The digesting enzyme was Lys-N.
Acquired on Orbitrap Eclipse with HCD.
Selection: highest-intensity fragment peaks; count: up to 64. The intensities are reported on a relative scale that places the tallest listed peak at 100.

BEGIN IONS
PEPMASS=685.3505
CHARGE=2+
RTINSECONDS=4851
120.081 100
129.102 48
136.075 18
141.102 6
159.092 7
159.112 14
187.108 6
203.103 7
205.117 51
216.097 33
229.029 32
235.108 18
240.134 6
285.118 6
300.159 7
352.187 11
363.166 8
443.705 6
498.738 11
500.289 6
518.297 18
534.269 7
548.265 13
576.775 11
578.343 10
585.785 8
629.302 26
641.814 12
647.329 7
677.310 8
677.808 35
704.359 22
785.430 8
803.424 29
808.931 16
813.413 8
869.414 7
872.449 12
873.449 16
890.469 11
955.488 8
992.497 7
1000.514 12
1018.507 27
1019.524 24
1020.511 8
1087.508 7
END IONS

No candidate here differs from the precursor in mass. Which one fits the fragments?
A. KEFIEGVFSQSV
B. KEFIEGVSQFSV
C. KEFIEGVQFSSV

B, peptide KEFIEGVSQFSV.

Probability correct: 0.99
Fragment ions: 120.081 (imm F) | 187.108 (y2-H2O) | 205.117 (y2) | 216.097 (SQ internal) | 235.108 (FS internal) | 240.134 (b2-H2O) | 352.187 (y3) | 363.166 (SQF internal) | 500.289 (b4-H2O) | 518.297 (b4) | 647.329 (b5) | 704.359 (b6) | 785.430 (b7-H2O) | 803.424 (b7) | 872.449 (b8-H2O) | 873.449 (b8-NH3) | 890.469 (b8) | 1000.514 (b9-H2O) | 1018.507 (b9)